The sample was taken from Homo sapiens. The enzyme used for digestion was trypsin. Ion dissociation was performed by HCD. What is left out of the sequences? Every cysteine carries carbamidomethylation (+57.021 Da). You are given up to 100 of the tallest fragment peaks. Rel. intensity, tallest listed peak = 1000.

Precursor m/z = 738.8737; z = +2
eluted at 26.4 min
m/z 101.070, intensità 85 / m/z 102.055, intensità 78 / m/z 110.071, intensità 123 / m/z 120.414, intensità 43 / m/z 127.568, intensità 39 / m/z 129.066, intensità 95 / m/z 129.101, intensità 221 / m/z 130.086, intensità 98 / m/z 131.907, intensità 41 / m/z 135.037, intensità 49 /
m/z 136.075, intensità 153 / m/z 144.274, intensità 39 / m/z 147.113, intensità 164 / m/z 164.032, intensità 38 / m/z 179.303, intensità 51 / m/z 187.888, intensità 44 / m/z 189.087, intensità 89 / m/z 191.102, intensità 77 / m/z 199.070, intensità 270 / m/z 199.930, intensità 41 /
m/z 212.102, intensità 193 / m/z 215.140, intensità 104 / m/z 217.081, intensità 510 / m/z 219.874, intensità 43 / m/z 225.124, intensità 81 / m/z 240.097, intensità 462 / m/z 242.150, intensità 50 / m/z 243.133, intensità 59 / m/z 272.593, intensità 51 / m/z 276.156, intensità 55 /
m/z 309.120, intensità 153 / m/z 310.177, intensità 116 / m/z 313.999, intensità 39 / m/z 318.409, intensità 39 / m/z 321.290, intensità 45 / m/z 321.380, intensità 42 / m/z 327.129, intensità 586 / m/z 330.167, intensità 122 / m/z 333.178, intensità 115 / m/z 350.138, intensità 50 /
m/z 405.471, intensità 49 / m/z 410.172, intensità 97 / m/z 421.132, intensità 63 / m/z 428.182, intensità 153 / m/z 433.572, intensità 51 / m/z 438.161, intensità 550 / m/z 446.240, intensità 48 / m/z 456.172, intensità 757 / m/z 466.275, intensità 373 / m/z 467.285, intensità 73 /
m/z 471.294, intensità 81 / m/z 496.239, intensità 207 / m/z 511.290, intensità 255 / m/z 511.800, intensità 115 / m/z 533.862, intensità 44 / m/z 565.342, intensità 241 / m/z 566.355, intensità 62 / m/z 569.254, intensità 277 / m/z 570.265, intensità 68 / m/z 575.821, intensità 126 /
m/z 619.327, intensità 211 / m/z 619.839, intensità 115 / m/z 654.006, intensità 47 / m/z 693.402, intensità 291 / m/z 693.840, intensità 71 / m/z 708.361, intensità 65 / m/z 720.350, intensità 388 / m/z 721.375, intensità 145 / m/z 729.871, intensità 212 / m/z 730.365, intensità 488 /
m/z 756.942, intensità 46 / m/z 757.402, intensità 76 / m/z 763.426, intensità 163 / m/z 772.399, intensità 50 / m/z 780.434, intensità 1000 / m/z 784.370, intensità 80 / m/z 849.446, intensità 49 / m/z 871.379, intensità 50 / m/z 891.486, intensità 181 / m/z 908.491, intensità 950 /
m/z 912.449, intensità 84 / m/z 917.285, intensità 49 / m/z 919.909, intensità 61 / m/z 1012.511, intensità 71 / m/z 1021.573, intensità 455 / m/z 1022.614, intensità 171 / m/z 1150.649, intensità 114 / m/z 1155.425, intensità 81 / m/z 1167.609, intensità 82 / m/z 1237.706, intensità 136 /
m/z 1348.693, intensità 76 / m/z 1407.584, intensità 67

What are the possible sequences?
[Gln->pyro-Glu]-QQSELQSQVRYK
Probability correct: 0.99

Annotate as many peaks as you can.
y1 147.11, y2 310.18, y3 466.28, y4 565.34, y5 693.40, y6 780.43, y7 908.49, y8 1021.57, y8²⁺ 511.29, y10²⁺ 619.33, b2 240.10, b3 327.13, b4 456.17, b5 569.25, y1-H2O 129.10, y1-NH3 130.09, y7-NH3²⁺ 446.24, y11-NH3 1348.69, b3-H2O 309.12, b4-H2O 438.16, a2 212.10, parent-H2O²⁺ 729.87, parent-NH3²⁺ 730.37, int SE-CO 189.09, int SE-H2O 199.07, int EL-CO 215.14, int SE 217.08, int EL-H2O 225.12, int LQ 242.15, int EL 243.13, int SEL 330.17, imm. Q 101.07, imm. E 102.06, imm. Y 136.08

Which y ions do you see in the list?
y1, y2, y3, y4, y5, y6, y7, y8 and y10.

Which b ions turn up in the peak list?
b2, b3, b4 and b5.

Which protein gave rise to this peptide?
LIM and SH3 domain protein 1 (LASP1, Q14847), residues 76 to 87.

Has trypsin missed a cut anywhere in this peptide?
1: after R10.